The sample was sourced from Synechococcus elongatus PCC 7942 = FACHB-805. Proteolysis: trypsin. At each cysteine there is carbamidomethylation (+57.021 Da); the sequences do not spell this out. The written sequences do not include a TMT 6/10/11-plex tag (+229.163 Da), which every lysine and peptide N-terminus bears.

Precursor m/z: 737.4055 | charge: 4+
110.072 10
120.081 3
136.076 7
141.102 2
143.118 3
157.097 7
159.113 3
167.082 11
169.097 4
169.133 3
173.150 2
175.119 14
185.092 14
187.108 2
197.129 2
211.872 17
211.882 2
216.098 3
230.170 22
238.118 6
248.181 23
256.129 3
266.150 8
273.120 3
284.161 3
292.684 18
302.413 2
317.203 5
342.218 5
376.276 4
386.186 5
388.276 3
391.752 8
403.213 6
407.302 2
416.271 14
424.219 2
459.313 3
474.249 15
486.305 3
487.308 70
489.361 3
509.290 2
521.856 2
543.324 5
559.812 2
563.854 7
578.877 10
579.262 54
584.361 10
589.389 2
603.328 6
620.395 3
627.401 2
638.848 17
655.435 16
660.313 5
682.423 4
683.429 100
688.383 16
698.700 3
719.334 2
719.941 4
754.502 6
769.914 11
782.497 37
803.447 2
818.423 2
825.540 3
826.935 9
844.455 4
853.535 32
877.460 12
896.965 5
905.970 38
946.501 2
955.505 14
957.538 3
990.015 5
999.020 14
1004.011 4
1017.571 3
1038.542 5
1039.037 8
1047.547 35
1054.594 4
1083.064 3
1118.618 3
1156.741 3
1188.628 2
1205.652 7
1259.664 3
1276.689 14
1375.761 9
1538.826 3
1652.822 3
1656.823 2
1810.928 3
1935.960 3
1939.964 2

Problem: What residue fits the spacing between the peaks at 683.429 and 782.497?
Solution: The interval measures 99.068 and matches valine (V), residue mass 99.068.

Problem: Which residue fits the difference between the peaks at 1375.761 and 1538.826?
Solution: The spacing comes out at 163.065. That corresponds to tyrosine (Y), residue mass 163.063.

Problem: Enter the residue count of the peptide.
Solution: Its length is 25 residues.

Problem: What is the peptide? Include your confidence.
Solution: SVAPVVAPSVGTNYVASTKGEAPMR 99%

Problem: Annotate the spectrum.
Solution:
- 136.076: imm(Y)
- 141.102: int AP-28
- 157.097: int VG
- 159.113: int SV-28
- 167.082: int PS-18
- 169.097: int AP
- 169.133: int PV-28
- 175.119: y(1)
- 185.092: int PS
- 187.108: int SV
- 197.129: int PV
- 216.098: int TN
- 230.170: tag ion
- 238.118: int APS-18
- 256.129: int APS
- 266.150: int PSV-18
- 273.120: int GTN
- 284.161: int PSV
- 317.203: b(1)
- 386.186: y(3)-17
- 388.276: a(2)
- 403.213: y(3)
- 416.271: b(2)
- 459.313: a(3)
- 474.249: y(4)
- 487.308: b(3)
- 509.290: y(7)^2
- 559.812: y(8)^2
- 584.361: b(4)
- 603.328: y(9)^2
- 638.848: y(10)^2
- 655.435: a(5)
- 660.313: y(6)
- 683.429: b(5)
- 688.383: y(11)^2
- 698.700: y(18)^3
- 754.502: a(6)
- 769.914: y(12)^2
- 782.497: b(6)
- 818.423: y(13)-17^2
- 825.540: a(7)
- 826.935: y(13)^2
- 844.455: y(23)^3
- 853.535: b(7)
- 877.460: y(14)^2
- 896.965: y(15)-18^2
- 905.970: y(15)^2
- 946.501: y(16)-18^2
- 955.505: y(16)^2
- 990.015: y(17)-18^2
- 999.020: y(17)^2
- 1017.571: y(7)
- 1038.542: y(18)-18^2
- 1039.037: y(18)-17^2
- 1047.547: y(18)^2
- 1083.064: y(19)^2
- 1118.618: y(8)
- 1188.628: y(9)-17
- 1205.652: y(9)
- 1259.664: y(10)-17
- 1276.689: y(10)
- 1375.761: y(11)
- 1538.826: y(12)
- 1810.928: y(15)